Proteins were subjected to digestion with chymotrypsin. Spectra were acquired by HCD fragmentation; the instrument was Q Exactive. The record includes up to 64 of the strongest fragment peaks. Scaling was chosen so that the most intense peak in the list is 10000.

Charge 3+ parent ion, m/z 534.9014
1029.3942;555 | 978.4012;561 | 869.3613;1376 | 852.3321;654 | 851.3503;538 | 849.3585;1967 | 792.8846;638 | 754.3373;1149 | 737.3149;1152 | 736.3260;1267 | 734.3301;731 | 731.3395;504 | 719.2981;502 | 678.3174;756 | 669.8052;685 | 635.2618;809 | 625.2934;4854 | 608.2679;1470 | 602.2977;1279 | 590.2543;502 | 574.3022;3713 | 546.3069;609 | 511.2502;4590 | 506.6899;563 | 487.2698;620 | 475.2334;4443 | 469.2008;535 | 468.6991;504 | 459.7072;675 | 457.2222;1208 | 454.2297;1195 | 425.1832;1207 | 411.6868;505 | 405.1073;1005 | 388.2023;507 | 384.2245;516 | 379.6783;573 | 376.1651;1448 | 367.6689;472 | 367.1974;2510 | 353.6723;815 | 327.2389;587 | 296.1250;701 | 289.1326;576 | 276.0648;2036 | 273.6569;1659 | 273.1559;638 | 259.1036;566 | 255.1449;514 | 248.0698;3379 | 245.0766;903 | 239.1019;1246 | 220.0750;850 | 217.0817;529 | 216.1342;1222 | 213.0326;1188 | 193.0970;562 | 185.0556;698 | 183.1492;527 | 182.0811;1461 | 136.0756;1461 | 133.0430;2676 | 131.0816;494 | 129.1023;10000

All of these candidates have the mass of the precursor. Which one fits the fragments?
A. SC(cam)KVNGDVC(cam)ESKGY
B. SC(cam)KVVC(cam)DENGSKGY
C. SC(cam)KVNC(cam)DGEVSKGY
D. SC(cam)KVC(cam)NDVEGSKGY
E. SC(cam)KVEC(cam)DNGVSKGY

B - SC(cam)KVVC(cam)DENGSKGY. Matches among the b and y ions: 8 for A, 19 for B, 8 for C, 10 for D and 8 for E.

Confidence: confident, 99%
Identified fragments:
* 133.0430 = immonium C(cam)
* 136.0756 = immonium Y
* 182.0811 = y1
* 216.1342 = internal SK
* 217.0817 = internal DE-28
* 220.0750 = a2
* 239.1019 = y2
* 245.0766 = internal DE
* 248.0698 = b2
* 255.1449 = internal GSK-18
* 259.1036 = internal NGS
* 273.1559 = internal GSK
* 276.0648 = internal C(cam)D
* 289.1326 = internal C(cam)K
* 327.2389 = internal KVV
* 367.1974 = y3
* 367.6689 = b6^2
* 376.1651 = b3
* 388.2023 = internal C(cam)KV
* 405.1073 = internal C(cam)DE
* 425.1832 = b7^2
* 454.2297 = y4
* 457.2222 = b4-18
* 475.2334 = b4
* 487.2698 = internal C(cam)KVV
* 506.6899 = y9-17^2
* 511.2502 = y5
* 546.3069 = a5
* 574.3022 = b5
* 608.2679 = y6-17
* 625.2934 = y6
* 669.8052 = y12-17^2
* 678.3174 = y12^2
* 734.3301 = b6
* 736.3260 = y7-18
* 737.3149 = y7-17
* 754.3373 = y7
* 849.3585 = b7
* 851.3503 = y8-18
* 852.3321 = y8-17
* 869.3613 = y8
* 978.4012 = b8
* 1029.3942 = y9